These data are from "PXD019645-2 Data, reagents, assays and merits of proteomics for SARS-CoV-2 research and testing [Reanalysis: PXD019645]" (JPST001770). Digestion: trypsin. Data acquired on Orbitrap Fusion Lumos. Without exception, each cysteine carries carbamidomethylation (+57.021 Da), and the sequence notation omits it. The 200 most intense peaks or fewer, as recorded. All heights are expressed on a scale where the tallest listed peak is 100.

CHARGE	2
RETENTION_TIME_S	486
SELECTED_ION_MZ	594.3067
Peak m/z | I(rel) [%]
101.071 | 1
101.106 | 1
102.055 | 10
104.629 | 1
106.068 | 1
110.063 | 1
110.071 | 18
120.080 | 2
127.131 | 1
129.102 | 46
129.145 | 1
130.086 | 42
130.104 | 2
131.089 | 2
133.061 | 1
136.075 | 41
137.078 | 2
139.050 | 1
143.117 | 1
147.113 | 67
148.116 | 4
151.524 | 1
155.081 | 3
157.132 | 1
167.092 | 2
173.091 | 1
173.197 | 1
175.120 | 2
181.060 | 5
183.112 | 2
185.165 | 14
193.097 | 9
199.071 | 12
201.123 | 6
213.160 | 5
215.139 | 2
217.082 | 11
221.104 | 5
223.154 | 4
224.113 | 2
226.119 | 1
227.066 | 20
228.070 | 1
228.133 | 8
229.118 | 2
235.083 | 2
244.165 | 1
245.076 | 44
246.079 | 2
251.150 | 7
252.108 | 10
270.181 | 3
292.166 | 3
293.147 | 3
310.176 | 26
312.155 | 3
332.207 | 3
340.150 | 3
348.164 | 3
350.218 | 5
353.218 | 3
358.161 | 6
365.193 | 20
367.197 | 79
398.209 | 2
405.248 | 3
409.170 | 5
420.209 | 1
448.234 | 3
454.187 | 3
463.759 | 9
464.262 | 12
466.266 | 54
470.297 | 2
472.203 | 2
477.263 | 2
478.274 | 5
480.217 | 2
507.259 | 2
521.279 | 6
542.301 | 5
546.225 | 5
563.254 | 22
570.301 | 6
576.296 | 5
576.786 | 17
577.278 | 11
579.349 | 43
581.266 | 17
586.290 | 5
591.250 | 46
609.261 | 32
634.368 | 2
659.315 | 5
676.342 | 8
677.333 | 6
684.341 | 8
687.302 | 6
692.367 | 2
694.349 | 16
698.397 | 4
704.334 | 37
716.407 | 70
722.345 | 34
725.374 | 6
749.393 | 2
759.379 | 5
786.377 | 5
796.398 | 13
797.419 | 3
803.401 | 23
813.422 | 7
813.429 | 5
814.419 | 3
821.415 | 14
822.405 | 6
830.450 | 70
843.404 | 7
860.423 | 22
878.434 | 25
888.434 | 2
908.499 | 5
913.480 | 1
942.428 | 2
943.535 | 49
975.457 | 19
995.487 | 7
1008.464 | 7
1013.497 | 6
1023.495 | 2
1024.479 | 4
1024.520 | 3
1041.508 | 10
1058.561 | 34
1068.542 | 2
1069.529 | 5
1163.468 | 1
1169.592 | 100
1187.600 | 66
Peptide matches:
1. EDLNHLVGYK (0.99)
PTMs: none; Share of listed intensity explained: 74%; Order not shown by the fragments: none
Annotation:
mz,ion
147.113,y1
310.176,y2
367.197,y3
466.266,y4
579.349,y5
716.407,y6
830.450,y7
943.535,y8
1058.561,y9
245.076,b2
358.161,b3
472.203,b4
609.261,b5
722.345,b6
821.415,b7
878.434,b8
1041.508,b9
129.102,y1-H2O
130.086,y1-NH3
292.166,y2-H2O
293.147,y2-NH3
813.422,y7-NH3
463.759,y8-NH3++
227.066,b2-H2O
340.150,b3-H2O
591.250,b5-H2O
704.334,b6-H2O
803.401,b7-H2O
860.423,b8-H2O
1023.495,b9-H2O
1024.479,b9-NH3
102.055,a1
217.082,a2
581.266,a5
694.349,a6
1013.497,a9
1187.600,parent
185.165,internal LV-CO
201.123,internal DL-CO
213.160,internal LV
223.154,internal HL-CO
224.113,internal NH-CO
228.133,internal LN
229.118,internal DL
251.150,internal HL
252.108,internal NH
270.181,internal LVG
350.218,internal HLV
365.193,internal LNH
464.262,internal NHLV
478.274,internal LNHL
480.217,internal DLNH
101.106,immonium K
110.071,immonium H
136.075,immonium Y
130.104,y1-H2O isotope
131.089,y1-NH3 isotope
137.078,immonium Y isotope
148.116,y1 isotope
228.070,b2-H2O isotope
246.079,b2 isotope
814.419,y7-NH3 isotope